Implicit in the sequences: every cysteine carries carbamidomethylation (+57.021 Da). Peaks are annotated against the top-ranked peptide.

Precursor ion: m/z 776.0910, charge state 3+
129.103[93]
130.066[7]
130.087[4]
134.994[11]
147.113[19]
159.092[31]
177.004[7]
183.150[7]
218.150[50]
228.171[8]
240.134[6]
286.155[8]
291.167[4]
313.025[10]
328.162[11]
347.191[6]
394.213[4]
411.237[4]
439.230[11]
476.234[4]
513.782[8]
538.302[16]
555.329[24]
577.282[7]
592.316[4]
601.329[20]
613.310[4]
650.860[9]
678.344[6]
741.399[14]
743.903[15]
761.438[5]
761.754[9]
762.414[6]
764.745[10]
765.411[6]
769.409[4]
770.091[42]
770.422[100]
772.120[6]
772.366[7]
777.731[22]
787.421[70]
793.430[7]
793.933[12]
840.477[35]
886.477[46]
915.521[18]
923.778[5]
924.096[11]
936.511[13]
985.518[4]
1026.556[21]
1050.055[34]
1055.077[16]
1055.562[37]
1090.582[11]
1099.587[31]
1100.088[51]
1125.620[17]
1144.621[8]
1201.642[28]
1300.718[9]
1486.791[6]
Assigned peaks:
147.11  y1 +K
218.15  y2 +A
347.19  y3 +E
476.23  y4 +E
577.28  y5 +T
787.42  y7 +PL
394.21  y7++
915.52  y8 +K
1144.62  y10 +TQ
1201.64  y11 +G
601.33  y11++
1300.72  y12 +V
650.86  y12++
1486.79  y13 +W
743.90  y13++
793.43  y14++ +V
886.48  y15++ +W
1050.06  y18++ +NNV
1099.59  y19++ +V
228.17  b2 +KV
555.33  b5 +NNV
741.40  b6 +W
840.48  b7 +V
1026.56  b8 +W
513.78  b8++
1125.62  b9 +V
770.42  b13++
1055.08  b18++
1090.58  b19++ +A
129.10  y1-H2O
130.09  y1-NH3
769.41  y7-H2O
592.32  y11-H2O++
439.23  b4-NH3
538.30  b5-NH3
770.09  precursor-H2O+++
286.16  int. VW
328.16  int. VNN
159.09  imm W
793.93  y14++ isotope
1100.09  y19++ isotope
Candidate peptides:
1. KVNNVWVWVGTQKPLTEEAK (high, 99%)
PTMs: none
Elemental formula: C107H168N28O30
Error: +1.3 ppm
Intensity explained: 82%
Taxon: Homo sapiens
Stretches of unproven order: N3-V5, T11-Q12, P14-L15

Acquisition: Organism: Homo sapiens. The protease here was trypsin. Fragmentation = HCD.